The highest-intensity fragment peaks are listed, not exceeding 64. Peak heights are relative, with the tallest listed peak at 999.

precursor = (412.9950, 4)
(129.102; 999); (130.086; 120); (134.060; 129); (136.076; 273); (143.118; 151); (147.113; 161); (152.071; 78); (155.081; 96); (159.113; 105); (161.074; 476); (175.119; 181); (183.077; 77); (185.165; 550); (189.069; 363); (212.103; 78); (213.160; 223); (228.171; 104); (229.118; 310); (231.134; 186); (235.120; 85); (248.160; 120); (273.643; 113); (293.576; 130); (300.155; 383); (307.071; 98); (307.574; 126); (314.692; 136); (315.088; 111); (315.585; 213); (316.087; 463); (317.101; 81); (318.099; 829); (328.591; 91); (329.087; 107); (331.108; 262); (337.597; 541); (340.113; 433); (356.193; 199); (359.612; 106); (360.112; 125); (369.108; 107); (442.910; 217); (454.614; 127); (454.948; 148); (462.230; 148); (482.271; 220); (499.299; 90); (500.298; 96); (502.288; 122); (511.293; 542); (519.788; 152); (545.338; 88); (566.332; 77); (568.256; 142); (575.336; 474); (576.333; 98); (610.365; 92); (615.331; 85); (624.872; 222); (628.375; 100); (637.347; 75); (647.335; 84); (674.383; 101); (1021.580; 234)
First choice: GMVLVKPNSIKPHTK
Estimated confidence: 99%
Modified residues: none; Theoretical neutral mass: 1647.9494 Da; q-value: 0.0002; Order not shown by the fragments: G1-M2, P7-I10, P12-H13
Peak labels: 147.113 (y1); 248.160 (y2); 482.271 (y4); 610.365 (y5); 1021.580 (y9); 511.293 (y9^2); 575.336 (y10^2); 624.872 (y11^2); 454.614 (y12^3); 189.069 (b2); 628.375 (b6); 314.692 (b6^2); 129.102 (y1-18); 130.086 (y1-17); 231.134 (y2-17); 502.288 (y9-18^2); 566.332 (y10-18^2); 161.074 (a2); 454.948 (y12^3 isotope)

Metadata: Enzymatic digestion was performed using trypsin. The spectra come from Q Exactive, and fragmentation was by HCD.